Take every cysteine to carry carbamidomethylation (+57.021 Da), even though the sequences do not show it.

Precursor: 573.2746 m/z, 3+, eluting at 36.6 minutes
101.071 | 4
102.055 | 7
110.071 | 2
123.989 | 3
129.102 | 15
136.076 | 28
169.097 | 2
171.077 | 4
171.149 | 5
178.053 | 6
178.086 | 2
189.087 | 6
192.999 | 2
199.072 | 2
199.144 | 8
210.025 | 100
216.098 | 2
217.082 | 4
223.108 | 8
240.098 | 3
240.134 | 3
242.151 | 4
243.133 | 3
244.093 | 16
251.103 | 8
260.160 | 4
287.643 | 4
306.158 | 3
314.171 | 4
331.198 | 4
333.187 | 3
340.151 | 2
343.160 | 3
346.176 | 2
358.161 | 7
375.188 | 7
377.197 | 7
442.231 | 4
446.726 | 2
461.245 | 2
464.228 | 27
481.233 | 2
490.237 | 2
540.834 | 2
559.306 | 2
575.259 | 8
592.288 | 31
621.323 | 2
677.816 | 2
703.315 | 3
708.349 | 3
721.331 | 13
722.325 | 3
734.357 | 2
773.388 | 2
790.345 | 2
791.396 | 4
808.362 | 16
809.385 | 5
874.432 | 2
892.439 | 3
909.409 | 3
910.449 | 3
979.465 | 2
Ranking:
1. YSLKESTTSEQSARM	0.99
Chemical formula: C70H116N20O28S
Monoisotopic mass: 1716.7989 Da
Share of listed intensity explained: 48%
Organism: Homo sapiens
Cleavage: one end was not made by the enzyme
Residues whose order the peaks leave open: Y1-S2, K4-E5, R14-M15
Labelled peaks: 101.07 immonium Q, 102.06 immonium E, 136.08 immonium Y, 171.08 ST-H2O internal, 189.09 ST internal, 199.07 ES-H2O internal, 216.10 QS internal, 217.08 ES internal, 223.11 a2, 251.10 b2, 287.64 y5-H2O^2, 306.16 y2, 346.18 b3-H2O, 377.20 y3, 446.73 b8-H2O^2, 464.23 y4, 490.24 b9-H2O^2, 575.26 y5-NH3, 592.29 y5, 621.32 b5, 677.82 y12^2, 703.32 y6-H2O, 708.35 b6, 721.33 y6, 734.36 y13^2, 790.35 y7-H2O, 791.40 b7-H2O, 808.36 y7, 892.44 b8-H2O, 909.41 y8, 910.45 b8, 979.47 b9-H2O

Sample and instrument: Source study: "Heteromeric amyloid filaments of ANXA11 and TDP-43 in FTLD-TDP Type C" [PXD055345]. Source organism: Homo sapiens. Experimental condition: material: prefrontal cortex, sarkosyl-insoluble filament extract; clinical group: FTLD-TDP type C; extract: sarkosyl-insoluble, chymotrypsin digest; fraction: 4. The enzyme used for digestion was chymotrypsin. Setup: Q Exactive Plus, HCD.